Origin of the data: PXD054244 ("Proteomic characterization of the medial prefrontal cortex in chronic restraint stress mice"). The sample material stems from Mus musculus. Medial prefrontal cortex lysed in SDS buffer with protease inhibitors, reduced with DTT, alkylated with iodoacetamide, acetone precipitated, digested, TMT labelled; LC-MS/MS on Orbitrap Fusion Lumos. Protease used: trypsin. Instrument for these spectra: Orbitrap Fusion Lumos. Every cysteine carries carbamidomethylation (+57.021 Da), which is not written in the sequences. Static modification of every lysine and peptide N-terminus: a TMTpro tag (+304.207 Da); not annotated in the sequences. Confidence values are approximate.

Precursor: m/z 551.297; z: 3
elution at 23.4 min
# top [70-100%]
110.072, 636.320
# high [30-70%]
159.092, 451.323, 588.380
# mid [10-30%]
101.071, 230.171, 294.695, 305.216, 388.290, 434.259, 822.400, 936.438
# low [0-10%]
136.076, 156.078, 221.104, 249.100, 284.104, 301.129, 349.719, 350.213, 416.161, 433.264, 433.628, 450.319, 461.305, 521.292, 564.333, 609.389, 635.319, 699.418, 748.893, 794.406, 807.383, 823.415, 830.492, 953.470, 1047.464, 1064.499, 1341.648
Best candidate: ESDWNQHK (prob. 99%)
Theoretical neutral mass: 1650.8611 Da | Intensity explained: 79% | Bond coverage: 7 of 7 | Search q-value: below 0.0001 | Protein match: Myc box-dependent-interacting protein 1 (Bin1, O08539) | Location: 563-570 | Order not fixed by the main ion series: none
Matched peaks:
| m/z | ion |
|---|---|
| 101.071 | immonium Q |
| 110.072 | immonium H |
| 159.092 | immonium W |
| 294.695 | y2^2 |
| 301.129 | internal-WN |
| 305.216 | tag ion |
| 350.213 | y3-NH3^2 |
| 416.161 | internal-DWN |
| 434.259 | b1 |
| 451.323 | y1 |
| 521.292 | b2 |
| 588.380 | y2 |
| 636.320 | b3 |
| 699.418 | y3-NH3 |
| 794.406 | a4 |
| 822.400 | b4 |
| 830.492 | y4 |
| 936.438 | b5 |
| 1064.499 | b6 |